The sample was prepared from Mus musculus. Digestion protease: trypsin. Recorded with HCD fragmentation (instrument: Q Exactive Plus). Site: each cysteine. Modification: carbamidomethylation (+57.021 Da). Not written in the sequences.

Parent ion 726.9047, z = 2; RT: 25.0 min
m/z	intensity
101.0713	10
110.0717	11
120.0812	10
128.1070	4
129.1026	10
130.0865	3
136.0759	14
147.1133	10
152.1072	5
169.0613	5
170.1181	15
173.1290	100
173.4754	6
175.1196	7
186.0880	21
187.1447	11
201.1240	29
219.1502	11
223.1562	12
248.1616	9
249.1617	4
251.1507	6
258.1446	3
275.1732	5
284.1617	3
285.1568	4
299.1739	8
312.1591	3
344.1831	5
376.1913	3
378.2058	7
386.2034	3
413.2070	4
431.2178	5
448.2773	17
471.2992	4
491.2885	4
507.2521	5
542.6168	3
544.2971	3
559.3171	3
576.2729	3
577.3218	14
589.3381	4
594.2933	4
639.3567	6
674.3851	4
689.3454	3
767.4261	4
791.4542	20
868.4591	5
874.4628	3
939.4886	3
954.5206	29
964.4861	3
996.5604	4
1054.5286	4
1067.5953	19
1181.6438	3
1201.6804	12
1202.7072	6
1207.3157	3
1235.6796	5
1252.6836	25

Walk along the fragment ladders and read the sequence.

From precursor m/z 726.9047 and charge 2+, the neutral mass comes to 1451.795 Da.

y series, C-terminal residue first, counted from water plus a proton (19.018):
y1 147.1133: +128.0955 = K
y2 248.1616: +101.0483 = T
y4 448.2773: +200.1157 = a mass that would fit L/I + S, or T + V
y5 577.3218: +129.0445 = E
y? 791.4542: +214.1324 = a mass that would fit L/I + T
y? 954.5206: +163.0664 = Y
y? 1067.5953: +113.0747 = L/I
y? 1252.6836: +185.0883 = a mass that would fit A + N, or G + Q
Last y -> MH+ (whole peptide): 200.12 = a mass that would fit L/I + S, or T + V

The b ions, taken from the N-terminus, build up from a proton (1.007):
b2 201.1240: +200.1167 = a mass that would fit L/I + S, or T + V
b3 258.1446: +57.0206 = G
b4 386.2034: +128.0588 = Q

Reading, N- to C-terminus: {200.1167}GQLY{214.1324}E{200.1157}TK (unresolved stretches are given as masses). Mass does not tell L from I, so L stands for either.

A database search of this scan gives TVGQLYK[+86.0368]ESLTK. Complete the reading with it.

The gap of 200.1167 is TV, calculated 200.116.
The gap of 214.1324 is K[+86.0368], calculated 214.132.
The gap of 200.1157 is SL, calculated 200.116.
Whole peptide: calculated 1451.787 Da, measured 1451.795.

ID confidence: strong
Identified fragments:
ion	m/z
y1	147.1133
y2	248.1616
y4	448.2773
y5	577.3218
y6	791.4542
y7	954.5206
y8	1067.5953
y10	1252.6836
b2	201.1240
b3	258.1446
b4	386.2034
y1-H2O	129.1026
y1-NH3	130.0865
a2	173.1290
int. GQ	186.0880
int. VGQ	285.1568
int. GQL	299.1739
int. K[+86.0368]E	344.1831
int. YK[+86.0368]	378.2058
int. K[+86.0368]ES-H2O	413.2070
int. K[+86.0368]ES	431.2178
int. LYK[+86.0368]	491.2885
int. K[+86.0368]ESL	544.2971
immonium Q	101.0713
immonium Y	136.0759